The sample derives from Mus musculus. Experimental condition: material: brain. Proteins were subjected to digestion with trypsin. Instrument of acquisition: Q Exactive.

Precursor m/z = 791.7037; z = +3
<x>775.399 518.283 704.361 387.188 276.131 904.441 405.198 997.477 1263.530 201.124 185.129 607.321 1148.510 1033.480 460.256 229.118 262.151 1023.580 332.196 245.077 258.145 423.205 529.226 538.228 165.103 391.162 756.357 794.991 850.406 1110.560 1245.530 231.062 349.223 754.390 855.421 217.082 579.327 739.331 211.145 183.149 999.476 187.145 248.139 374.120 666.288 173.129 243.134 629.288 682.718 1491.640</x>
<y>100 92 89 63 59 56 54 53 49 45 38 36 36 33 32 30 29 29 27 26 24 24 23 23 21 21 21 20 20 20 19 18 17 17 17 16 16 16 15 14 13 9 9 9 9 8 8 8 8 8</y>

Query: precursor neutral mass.
Using (m/z − 1.00728) × 3, the mass is 2372.089 Da.

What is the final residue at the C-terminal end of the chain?
That is lysine (K).

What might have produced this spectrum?
1. ALFQFFQDLDDEEAWIEEK [high, 99%]

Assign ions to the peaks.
[(405.20, "y3"), (518.28, "y4"), (704.36, "y5"), (775.40, "y6"), (904.44, "y7"), (1033.48, "y8"), (1148.51, "y9"), (1263.53, "y10"), (1491.64, "y12"), (185.13, "b2"), (332.20, "b3"), (460.26, "b4"), (607.32, "b5"), (754.39, "b6"), (997.48, "b8"), (1110.56, "b9"), (258.15, "y2-H2O"), (387.19, "y3-H2O"), (1245.53, "y10-H2O"), (579.33, "a5"), (201.12, "int. DL-CO"), (217.08, "int. DE-CO"), (229.12, "int. DL"), (231.06, "int. DD"), (243.13, "int. IE"), (245.08, "int. DE"), (374.12, "int. DEE"), (391.16, "int. FQD"), (423.21, "int. FQF"), (538.23, "int. FFQD")]

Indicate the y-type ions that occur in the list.
y3, y4, y5, y6, y7, y8, y9, y10 and y12.

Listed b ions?
b2, b3, b4, b5, b6, b8 and b9.

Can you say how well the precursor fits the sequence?
The calculated value is m/z 791.7022, and the resulting error is +1.9 ppm.